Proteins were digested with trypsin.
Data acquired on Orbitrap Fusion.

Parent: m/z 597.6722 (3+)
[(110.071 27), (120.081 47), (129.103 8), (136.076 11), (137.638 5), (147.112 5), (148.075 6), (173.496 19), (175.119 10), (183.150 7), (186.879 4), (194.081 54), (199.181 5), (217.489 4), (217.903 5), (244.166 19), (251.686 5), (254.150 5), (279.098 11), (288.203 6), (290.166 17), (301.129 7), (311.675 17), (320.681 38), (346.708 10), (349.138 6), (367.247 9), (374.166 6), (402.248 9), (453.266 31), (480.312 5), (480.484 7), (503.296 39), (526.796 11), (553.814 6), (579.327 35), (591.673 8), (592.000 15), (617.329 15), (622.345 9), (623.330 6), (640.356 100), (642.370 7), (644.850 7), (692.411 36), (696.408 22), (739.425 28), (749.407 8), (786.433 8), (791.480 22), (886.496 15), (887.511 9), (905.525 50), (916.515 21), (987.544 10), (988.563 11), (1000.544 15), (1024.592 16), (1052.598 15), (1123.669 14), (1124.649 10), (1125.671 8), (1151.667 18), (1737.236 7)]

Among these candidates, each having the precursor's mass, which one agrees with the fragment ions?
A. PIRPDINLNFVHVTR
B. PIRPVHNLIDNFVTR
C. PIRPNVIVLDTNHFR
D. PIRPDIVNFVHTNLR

Candidate D. How many b and y ions does each candidate match? 7 for A, 2 for B, 2 for C and 20 for D.

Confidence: confident
Fragment annotation: 110.071 immonium H, 120.081 immonium F, 175.119 y1, 183.150 a2, 288.203 y2, 290.166 b5++, 311.675 y5-H2O++, 320.681 y5++, 346.708 b6++, 367.247 b3, 402.248 y3, 453.266 b8++, 503.296 y4, 526.796 b9++, 579.327 b5, 591.673 precursor-H2O+++, 592.000 precursor-NH3+++, 622.345 y5-H2O, 623.330 y5-NH3, 640.356 y5, 692.411 b6, 739.425 y6, 791.480 b7, 886.496 y7, 887.511 b8-H2O, 905.525 b8, 1000.544 y8, 1052.598 b9, 1123.669 a10, 1151.667 b10